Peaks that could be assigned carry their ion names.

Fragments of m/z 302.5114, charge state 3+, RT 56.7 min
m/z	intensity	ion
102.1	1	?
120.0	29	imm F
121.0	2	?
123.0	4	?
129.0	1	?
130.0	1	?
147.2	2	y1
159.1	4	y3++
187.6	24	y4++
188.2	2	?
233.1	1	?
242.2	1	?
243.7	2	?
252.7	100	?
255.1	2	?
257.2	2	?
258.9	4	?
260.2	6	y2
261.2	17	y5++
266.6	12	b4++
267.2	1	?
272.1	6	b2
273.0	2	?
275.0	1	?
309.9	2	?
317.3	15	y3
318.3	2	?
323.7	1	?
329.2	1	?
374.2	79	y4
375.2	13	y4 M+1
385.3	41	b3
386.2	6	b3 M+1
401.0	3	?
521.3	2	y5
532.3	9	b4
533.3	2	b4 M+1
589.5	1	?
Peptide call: DRLFGGIK (prob. 0.99)
Modifications: none
Calculated monoisotopic mass: 904.5131 Da
Error: -0.7 ppm
Share of listed intensity explained: 66%
Bond coverage: 6 of 7
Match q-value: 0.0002
Protein match: Glutathione reductase (pgr1, P78965)
Protein's organism: Schizosaccharomyces pombe
Neutral mass: 904.512 Da
Residues whose order the peaks leave open: D1-R2

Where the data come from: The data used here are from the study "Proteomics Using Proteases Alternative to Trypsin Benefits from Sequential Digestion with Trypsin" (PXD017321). Origin (species): Schizosaccharomyces pombe OY26. Experimental condition: strain: oy26; material: whole cell lysate; extract: in-gel digest with AspN. Digest: Asp-N. Measured on LTQ Orbitrap Elite (CID). Expect fragment mass errors of up to 0.5 m/z.